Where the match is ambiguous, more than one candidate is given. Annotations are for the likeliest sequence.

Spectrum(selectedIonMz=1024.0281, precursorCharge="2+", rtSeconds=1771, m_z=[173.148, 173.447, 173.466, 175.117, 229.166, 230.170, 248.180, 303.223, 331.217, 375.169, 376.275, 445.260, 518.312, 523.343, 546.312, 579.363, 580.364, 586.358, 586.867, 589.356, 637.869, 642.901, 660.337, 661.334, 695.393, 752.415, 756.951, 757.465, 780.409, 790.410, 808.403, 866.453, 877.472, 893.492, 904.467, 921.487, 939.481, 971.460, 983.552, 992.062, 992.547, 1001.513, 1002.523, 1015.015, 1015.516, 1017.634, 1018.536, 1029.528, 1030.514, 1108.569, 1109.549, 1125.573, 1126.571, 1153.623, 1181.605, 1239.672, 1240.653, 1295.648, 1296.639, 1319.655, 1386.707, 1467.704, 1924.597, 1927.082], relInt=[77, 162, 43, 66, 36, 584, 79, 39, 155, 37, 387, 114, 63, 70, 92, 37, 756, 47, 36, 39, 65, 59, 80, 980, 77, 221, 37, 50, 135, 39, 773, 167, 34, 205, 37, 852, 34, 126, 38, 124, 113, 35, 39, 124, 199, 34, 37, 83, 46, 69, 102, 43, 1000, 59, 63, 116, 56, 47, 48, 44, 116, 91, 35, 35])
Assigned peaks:
230.170,cleaved tag
303.223,a_1
331.217,b_1
375.169,int PYN
376.275,y_1
445.260,b_2
518.312,a_3
523.343,y_2
546.312,b_3
580.364,y_3
661.334,b_4
695.393,y_4
752.415,y_5
780.409,a_5
808.403,b_5
866.453,y_6
893.492,a_6
904.467,b_6-NH3
921.487,b_6
1001.513,b_7-NH3
1002.523,b_7-NH3 isotope
1015.015,parent-H2O^2+
1015.516,parent-NH3^2+
1018.536,b_7
1029.528,y_7
1108.569,y_8-H2O
1109.549,y_8-NH3
1126.571,y_8
1181.605,b_8
1239.672,y_9
1295.648,b_9
1386.707,y_10
1467.704,b_11
Best candidate: [+229.1629]-TNTDFLPYNGDGFK[+229.1629] 0.99
Mods: a TMT 6/10/11-plex tag on the N-terminus and a TMT 6/10/11-plex tag on K14 | Theoretical neutral mass: 2046.0464 Da | Precursor mass error: -2.3 ppm | Share of listed intensity explained: 81% | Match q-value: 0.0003 | Organism: Arabidopsis thaliana

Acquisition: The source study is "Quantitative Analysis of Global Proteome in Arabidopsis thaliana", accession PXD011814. Sample source (organism): Arabidopsis thaliana. Sample details: material: seedling. Digest: trypsin. Instrument used: Q Exactive. Fragmentation used: HCD.